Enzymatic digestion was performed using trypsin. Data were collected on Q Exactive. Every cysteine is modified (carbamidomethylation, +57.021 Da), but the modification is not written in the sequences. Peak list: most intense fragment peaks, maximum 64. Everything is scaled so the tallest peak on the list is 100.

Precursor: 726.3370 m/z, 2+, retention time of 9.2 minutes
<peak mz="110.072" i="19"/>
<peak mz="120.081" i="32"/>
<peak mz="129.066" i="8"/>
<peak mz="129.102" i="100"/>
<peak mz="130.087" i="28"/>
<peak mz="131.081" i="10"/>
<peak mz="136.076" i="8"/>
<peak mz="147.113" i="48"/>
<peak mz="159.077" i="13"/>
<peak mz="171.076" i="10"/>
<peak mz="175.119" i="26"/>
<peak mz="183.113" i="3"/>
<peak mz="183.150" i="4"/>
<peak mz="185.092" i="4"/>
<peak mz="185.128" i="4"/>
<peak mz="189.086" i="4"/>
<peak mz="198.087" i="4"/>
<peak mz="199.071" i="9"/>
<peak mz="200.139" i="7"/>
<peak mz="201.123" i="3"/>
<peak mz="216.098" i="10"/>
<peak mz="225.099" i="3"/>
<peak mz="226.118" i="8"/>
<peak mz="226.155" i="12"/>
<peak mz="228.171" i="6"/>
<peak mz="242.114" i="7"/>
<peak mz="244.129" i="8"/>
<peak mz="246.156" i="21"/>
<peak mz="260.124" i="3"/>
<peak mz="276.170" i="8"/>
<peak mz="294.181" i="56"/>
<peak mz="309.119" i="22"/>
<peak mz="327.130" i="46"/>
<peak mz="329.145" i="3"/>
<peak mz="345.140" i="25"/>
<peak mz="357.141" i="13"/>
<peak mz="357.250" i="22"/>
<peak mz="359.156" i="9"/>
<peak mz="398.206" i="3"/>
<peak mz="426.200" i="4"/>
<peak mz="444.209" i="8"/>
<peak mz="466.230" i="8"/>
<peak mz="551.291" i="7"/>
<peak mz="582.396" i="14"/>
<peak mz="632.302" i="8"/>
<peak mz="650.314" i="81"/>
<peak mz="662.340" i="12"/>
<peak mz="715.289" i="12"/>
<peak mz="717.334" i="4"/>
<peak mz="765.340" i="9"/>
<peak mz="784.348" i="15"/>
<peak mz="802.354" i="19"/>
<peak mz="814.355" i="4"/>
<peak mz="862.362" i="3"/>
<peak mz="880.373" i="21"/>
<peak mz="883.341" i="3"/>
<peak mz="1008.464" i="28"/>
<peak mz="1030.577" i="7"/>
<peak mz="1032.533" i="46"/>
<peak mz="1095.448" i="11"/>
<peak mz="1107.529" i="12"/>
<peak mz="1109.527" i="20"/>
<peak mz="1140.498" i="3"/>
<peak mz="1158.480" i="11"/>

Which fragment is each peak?
- imm F, 120.081
- y_1-H2O+, 129.102
- y_1-NH3+, 130.087
- y_1+, 147.113
- int PS, 185.092
- a_2+, 189.086
- int SQ-H2O, 198.087
- b_2-H2O+, 199.071
- int SQ, 216.098
- int VK, 228.171
- int PSG, 242.114
- int KD, 244.129
- y_2-H2O+, 276.170
- y_2+, 294.181
- b_3-H2O+, 327.130
- b_3+, 345.140
- int N(deam)PSG, 357.141
- int KDN(deam), 359.156
- b_4-H2O+, 426.200
- b_4+, 444.209
- y_4+, 466.230
- y_6-H2O+, 632.302
- y_6+, 650.314
- prec-H2O++, 717.334
- y_7+, 765.340
- b_7-H2O+, 784.348
- b_7+, 802.354
- y_8-H2O+, 862.362
- y_8+, 880.373
- y_9+, 1008.464
- y_10+, 1107.529

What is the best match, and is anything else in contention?
ESQVKDN(deam)PSGDFK [0.99]

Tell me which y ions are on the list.
y1, y2, y4, y6, y7, y8, y9 and y10.

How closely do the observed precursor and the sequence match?
The mass error is +1.3 ppm, as the calculated m/z is 726.3361.